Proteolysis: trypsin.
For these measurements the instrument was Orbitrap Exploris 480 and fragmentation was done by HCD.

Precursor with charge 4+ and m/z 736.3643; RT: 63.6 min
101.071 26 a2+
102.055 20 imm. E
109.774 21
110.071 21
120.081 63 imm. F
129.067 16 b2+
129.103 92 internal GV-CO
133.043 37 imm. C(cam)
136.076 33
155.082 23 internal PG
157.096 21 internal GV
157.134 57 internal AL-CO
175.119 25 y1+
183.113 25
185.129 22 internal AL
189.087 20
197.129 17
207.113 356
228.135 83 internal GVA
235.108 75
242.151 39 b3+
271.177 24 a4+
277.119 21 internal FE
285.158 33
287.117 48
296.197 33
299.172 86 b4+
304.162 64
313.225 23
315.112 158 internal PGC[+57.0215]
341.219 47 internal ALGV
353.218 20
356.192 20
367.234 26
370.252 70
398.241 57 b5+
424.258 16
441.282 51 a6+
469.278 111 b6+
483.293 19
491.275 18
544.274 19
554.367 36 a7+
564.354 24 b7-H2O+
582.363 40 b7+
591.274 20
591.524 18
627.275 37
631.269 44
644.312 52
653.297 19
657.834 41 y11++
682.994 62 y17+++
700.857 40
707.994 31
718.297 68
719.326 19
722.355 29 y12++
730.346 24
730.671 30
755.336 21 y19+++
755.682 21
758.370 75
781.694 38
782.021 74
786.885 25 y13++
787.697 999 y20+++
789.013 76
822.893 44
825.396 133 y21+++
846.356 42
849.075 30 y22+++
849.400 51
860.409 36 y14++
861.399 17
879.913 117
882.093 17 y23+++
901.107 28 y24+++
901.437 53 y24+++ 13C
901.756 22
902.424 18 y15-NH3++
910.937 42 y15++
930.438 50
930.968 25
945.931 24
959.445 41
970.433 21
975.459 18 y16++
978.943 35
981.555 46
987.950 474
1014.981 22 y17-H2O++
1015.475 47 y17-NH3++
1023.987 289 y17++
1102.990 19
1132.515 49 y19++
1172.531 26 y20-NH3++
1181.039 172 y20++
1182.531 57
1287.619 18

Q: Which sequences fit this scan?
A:
1. GALGVAIPGC[+57.0215]PETFEEPQEQSNRRGSR, 0.99

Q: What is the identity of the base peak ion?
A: m/z 787.697 is assigned as y20+++, that is, the last 20 residues (PGCPETFEEPQEQSNRRGSR), charge 3+.

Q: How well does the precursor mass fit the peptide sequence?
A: Theory gives m/z 736.3598; the error is then +6.1 ppm.

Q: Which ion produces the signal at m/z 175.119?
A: mz=175.119; ion=y1+; description=the last residue (R), charge 1+